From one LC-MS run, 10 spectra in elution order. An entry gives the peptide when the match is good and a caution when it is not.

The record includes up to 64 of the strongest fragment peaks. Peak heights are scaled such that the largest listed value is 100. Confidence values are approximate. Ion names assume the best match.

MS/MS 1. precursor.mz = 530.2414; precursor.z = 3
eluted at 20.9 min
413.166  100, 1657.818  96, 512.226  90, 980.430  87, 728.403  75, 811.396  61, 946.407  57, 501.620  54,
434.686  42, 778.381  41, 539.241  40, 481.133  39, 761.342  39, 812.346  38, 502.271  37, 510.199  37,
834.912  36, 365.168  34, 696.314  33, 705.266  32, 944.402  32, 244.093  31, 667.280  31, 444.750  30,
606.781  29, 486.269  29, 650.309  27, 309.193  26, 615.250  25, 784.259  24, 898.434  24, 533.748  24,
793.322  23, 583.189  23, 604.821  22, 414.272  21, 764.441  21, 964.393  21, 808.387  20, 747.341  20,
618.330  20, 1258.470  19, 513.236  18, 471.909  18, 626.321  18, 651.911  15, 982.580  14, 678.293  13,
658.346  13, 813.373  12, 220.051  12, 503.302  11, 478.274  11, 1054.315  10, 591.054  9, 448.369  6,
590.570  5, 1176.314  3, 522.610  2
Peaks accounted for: y4 at 478.274, y6 +GD at 650.309, y7 +Q at 778.381, y9 +SD at 980.430, y10++ +P at 539.241, b4 at 413.166, b5 +V at 512.226, b7 +PS at 696.314, b12 at 1258.470, y4-CH4SO at 414.272, y7-NH3 at 761.342, b7-H2O at 678.293, b8-CH4SO at 747.341, b8-H2O at 793.322
Possible identities:
- AGHM[Oxidation]VPSDQGDM[Oxidation]ALK	0.99

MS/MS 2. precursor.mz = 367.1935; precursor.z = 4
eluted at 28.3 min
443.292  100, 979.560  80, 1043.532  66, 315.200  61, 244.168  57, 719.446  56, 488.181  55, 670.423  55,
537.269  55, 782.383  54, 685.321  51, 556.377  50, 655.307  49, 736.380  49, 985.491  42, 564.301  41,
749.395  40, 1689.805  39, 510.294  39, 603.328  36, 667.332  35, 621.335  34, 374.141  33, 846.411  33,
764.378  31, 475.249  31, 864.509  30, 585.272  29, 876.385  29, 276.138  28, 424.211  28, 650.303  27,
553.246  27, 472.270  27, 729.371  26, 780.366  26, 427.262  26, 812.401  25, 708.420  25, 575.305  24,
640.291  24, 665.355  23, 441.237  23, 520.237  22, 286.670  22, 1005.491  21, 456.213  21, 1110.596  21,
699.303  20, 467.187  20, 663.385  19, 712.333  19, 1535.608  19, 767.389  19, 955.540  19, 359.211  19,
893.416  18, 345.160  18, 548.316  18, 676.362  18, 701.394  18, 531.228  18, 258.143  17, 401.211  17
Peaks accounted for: y2 +PK at 244.168, y3 +A at 315.200, y4 +K at 443.292, y5 +I at 556.377, y6 +N at 670.423, y9 +PEM[Oxidation] at 1043.532
Possible identities:
- FKM[Oxidation]PEM[Oxidation]NIKAPK	0.90

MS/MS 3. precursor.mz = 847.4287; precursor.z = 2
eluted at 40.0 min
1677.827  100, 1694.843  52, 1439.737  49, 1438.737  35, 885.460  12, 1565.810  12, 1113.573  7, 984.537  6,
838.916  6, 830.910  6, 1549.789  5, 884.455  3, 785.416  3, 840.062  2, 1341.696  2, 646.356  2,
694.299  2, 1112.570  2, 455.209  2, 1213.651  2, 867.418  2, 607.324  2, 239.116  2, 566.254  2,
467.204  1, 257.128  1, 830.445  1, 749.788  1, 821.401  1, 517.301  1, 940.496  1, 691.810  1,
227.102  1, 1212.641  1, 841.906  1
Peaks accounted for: y4 at 517.301, y5 +E at 646.356, y7 +TH at 884.455, y9 +EV at 1112.570, y13 at 1565.810, b2 +QQ at 257.128, y7-NH3 at 867.418, b2-H2O at 239.116, b6-NH3 at 694.299, p-NH3++ at 838.916
Possible identities:
- QQPEVEVTHETLQR	0.90

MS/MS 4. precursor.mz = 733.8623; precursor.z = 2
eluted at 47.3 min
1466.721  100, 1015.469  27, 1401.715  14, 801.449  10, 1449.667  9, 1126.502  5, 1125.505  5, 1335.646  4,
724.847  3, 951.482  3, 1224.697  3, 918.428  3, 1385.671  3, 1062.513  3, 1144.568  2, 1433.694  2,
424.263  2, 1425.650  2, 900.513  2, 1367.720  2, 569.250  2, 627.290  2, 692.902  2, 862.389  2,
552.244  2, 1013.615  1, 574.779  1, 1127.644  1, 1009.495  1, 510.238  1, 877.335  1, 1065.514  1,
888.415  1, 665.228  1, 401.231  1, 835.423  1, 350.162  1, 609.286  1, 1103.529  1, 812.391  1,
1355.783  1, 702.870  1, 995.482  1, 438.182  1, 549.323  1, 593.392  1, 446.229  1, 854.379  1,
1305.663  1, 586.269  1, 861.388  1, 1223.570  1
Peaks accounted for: y5 at 627.290, y7 +PH at 861.388, y8 +G at 918.428, y9 +P at 1015.469, y9-CH4SO at 951.482, y10-NH3 at 1126.502, p-H2O++ at 724.847, p at 1466.721
Possible identities:
- [Gln->pyro-Glu]-QLVQPGPHAM[Oxidation]YAR	0.90

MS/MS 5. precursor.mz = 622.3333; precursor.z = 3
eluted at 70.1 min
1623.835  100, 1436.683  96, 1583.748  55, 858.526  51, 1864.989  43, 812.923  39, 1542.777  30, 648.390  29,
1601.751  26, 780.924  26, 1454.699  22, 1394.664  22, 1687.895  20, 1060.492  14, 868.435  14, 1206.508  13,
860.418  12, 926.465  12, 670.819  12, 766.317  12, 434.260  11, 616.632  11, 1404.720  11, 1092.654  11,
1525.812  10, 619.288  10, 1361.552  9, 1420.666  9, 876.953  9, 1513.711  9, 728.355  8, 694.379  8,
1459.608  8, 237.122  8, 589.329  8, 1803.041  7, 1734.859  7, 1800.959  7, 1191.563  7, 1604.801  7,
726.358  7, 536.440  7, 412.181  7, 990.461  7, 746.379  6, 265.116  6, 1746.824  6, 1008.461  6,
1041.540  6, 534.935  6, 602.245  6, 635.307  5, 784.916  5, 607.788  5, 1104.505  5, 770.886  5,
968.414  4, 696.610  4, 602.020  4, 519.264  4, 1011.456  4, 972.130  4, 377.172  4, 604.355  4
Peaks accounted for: y4 at 434.260, y6 +TI at 648.390, y8 +PL at 858.526, y15 at 1623.835, b7 at 746.379, b8 +N at 860.418, b10 +M[Oxidation]P at 1104.505, y16-CH4SO at 1687.895, y16-NH3 at 1734.859
Possible identities:
- LQGGKDFNM[Oxidation]PLTISSLK	0.90

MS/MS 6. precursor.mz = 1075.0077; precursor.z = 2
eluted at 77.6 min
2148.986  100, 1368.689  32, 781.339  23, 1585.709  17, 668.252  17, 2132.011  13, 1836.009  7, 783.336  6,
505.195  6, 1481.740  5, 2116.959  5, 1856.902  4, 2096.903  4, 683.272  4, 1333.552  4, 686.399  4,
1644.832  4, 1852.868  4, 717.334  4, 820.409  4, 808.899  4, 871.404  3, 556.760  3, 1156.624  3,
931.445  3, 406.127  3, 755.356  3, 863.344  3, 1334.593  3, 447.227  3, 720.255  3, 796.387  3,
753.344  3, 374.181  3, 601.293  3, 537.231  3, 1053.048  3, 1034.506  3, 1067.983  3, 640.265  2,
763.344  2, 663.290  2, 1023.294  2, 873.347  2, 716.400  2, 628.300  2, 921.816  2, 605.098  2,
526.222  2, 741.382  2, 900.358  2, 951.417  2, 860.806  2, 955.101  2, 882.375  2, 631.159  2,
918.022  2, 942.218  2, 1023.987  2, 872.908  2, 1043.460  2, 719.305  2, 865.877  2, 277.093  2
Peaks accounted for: y6 at 686.399, y10 at 1156.624, y12 +PD at 1368.689, y13++ +L at 741.382, y14 +Y at 1644.832, b3 +M[Oxidation]EE at 406.127, b4 +V at 505.195, b5 +Y at 668.252, b6 +L at 781.339, b11 at 1334.593, b6-H2O at 763.344, b9-CH4SO at 1043.460, a5 at 640.265, a6 at 753.344
Possible identities:
- M[Oxidation]EEVYLPDNINEGQVQVR	0.90

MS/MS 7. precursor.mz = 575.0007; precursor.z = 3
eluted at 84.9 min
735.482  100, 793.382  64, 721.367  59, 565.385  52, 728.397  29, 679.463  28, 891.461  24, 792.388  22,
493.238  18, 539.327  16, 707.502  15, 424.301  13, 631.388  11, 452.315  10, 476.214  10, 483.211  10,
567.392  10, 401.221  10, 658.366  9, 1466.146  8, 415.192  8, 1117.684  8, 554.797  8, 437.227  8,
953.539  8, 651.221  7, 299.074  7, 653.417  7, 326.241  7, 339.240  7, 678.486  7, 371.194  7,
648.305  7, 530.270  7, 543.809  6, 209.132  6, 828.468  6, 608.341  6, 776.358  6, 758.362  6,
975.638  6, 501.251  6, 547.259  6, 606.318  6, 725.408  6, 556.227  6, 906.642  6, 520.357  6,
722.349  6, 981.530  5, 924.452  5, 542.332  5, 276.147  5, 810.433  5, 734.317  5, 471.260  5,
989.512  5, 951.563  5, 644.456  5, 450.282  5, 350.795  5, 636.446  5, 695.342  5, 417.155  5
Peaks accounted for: y4 at 493.238, y5 +I at 606.318, y6 +D at 721.367, y7 +A at 792.388, y8 +V at 891.461, b5 at 565.385, b7 +LG at 735.482, b11 at 1117.684, y4-NH3 at 476.214, y5-CH4SO at 542.332, y7-CH4SO at 728.397, y8-H2O++ at 437.227, y10-CH4SO at 981.530, int. VIL at 326.241, int. ADIA at 371.194
Possible identities:
- RPVVILGPVADIAM[Oxidation]QK	0.90

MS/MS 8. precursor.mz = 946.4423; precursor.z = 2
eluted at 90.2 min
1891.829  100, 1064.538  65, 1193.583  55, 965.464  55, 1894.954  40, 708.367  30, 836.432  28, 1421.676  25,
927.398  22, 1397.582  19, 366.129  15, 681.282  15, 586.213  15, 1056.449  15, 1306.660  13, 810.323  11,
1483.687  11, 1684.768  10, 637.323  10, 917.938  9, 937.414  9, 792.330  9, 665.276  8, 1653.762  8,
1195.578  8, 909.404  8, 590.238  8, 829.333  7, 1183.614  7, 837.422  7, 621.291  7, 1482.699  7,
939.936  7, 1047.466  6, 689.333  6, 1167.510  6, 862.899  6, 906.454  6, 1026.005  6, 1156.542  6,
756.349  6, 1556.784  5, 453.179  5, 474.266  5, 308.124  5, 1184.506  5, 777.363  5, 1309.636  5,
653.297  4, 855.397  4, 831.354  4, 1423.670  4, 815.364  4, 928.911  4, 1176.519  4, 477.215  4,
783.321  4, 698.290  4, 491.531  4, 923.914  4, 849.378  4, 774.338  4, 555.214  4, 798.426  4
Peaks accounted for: y4 at 474.266, y5 +Y at 637.323, y6 +A at 708.367, y7 +Q at 836.432, y8 +E at 965.464, y9 +V at 1064.538, y10 +E at 1193.583, y11 +L at 1306.660, y12 +D at 1421.676, y15++ +YSY at 917.938, b3 +GYS at 308.124, b5 +YD at 586.213, b8 +LEV at 927.398, b9 +E at 1056.449, b10 +Q at 1184.506, y14-H2O at 1653.762, b4-H2O at 453.179, b6-H2O at 681.282, b7-H2O at 810.323, b8-H2O at 909.404, int. SYD at 366.129
Possible identities:
- GYSYDLEVEQAYDLAR	0.99

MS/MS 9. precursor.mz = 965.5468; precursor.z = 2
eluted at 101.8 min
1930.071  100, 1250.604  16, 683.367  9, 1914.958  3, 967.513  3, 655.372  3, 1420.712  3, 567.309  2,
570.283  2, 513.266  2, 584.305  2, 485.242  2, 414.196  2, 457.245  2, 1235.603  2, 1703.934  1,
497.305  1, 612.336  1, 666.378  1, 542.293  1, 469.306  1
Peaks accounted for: y11 at 1235.603
Possible identities:
- KLLLQVESLTTELSAER	0.60
- other	0.40

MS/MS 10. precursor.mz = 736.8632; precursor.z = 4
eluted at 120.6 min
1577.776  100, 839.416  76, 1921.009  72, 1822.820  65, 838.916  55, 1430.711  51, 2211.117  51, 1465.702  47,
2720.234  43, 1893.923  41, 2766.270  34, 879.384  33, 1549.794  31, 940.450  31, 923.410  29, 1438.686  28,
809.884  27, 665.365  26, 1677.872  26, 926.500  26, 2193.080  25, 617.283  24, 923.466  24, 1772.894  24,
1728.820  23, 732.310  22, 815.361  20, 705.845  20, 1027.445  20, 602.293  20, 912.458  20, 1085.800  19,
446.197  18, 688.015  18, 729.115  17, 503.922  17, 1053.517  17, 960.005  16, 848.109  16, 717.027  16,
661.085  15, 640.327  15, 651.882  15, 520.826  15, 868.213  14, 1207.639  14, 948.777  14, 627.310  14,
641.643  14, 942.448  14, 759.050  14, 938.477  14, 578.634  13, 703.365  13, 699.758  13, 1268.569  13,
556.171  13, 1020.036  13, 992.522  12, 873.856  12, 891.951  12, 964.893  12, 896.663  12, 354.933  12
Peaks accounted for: y5 at 617.283, y6 +D at 732.310, y7 +F at 879.384, y10 +IEF at 1268.569, b12 at 1430.711, b13 +F at 1577.776, b14++ +V at 838.916, b16++ +IE at 960.005, b16+++ at 640.327, b15-NH3 at 1772.894, b14++ isotope at 839.416
Possible identities:
- RDPQELLHNQQAFVIEFFDEDTPR	0.90

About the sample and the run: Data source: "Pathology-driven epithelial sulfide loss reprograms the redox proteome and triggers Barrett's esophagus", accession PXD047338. Material from Homo sapiens was analysed. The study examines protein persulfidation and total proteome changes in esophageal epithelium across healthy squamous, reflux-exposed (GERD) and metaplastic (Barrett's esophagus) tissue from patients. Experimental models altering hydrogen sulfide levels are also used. The sample: material: esophageal biopsy. The peptides come from proteins digested with trypsin. Measurements were performed with timsTOF Pro 2 as the instrument.